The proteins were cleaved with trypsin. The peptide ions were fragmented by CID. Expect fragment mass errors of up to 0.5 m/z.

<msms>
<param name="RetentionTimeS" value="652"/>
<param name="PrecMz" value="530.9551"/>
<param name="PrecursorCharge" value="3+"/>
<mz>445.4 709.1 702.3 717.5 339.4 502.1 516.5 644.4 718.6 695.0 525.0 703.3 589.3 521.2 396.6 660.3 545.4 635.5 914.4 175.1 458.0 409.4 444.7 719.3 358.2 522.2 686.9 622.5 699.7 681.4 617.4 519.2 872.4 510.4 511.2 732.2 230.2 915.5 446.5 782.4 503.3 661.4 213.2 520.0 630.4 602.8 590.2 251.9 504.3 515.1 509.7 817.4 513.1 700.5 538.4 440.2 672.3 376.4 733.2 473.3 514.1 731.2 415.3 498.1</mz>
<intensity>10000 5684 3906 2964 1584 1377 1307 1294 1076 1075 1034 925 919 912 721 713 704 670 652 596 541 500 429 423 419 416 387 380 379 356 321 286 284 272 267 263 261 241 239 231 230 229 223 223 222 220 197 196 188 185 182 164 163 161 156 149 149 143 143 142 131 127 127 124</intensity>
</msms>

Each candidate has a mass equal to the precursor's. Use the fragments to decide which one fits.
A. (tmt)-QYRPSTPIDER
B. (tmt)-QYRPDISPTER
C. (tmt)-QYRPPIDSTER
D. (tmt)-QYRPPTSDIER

Answer: B

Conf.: high, 99%
Fragment ions: 445.4 is b5(2+), 709.1 is b10(2+), 702.3 is y6, 339.4 is b3(2+), 502.1 is y4 or b6(2+), 644.4 is b9(2+), 525.0 is prec-H2O(3+), 703.3 is y6+i, 589.3 is y5, 521.2 is b2, 660.3 is b3-NH3, 545.4 is b7(2+), 914.4 is y8, 175.1 is y1, 409.4 is y7(2+), 358.2 is b1, 522.2 is b2+i, 617.4 is y10(2+), 872.4 is b5-NH3, 915.5 is y8+i, 661.4 is b3-NH3+i, 590.2 is y5+i